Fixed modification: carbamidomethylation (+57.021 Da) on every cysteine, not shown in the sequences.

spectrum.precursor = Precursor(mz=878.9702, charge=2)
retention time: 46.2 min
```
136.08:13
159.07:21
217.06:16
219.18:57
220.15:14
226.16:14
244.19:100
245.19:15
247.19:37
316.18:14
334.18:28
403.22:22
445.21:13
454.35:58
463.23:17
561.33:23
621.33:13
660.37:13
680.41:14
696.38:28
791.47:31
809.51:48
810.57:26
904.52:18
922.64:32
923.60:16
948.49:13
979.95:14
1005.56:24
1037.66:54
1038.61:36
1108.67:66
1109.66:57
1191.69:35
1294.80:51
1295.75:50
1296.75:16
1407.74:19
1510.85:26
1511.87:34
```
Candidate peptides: {"FVSEWADLLNQPIPK": "99%"}
Mods: none | Molecular formula: C83H125N19O23 | Monoisotopic mass: 1755.9196 Da | Mass error: +3.6 ppm | Explained intensity: 73% | Protein: DNA polymerase (Nmar_0948, A9A2D3)
Labelled peaks: W immonium 159.07, a2+ 219.18, y2-H2O+ 226.16, y2+ 244.19, b2+ 247.19, b3-H2O+ 316.18, b3+ 334.18, b4-H2O+ 445.21, y4+ 454.35, b4+ 463.23, a5+ 621.33, y6+ 696.38, y7+ 809.51, y7+ isotope 810.57, y8+ 922.64, y8+ isotope 923.60, b8+ 948.49, y9+ 1037.66, y9+ isotope 1038.61, y10+ 1108.67, y10+ isotope 1109.66, y11+ 1294.80, y11+ isotope 1295.75, y13+ 1510.85

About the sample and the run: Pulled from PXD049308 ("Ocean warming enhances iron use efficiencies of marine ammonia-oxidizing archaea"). Sample origin: Nitrosopumilus maritimus SCM1. Sample details: strain: SCM1; material: whole cells; medium: trace metal clean medium with 1 mM ammonia. Enzyme: trypsin. Data acquired on Orbitrap Fusion. MS2 resolution: low (0.5 m/z tolerance).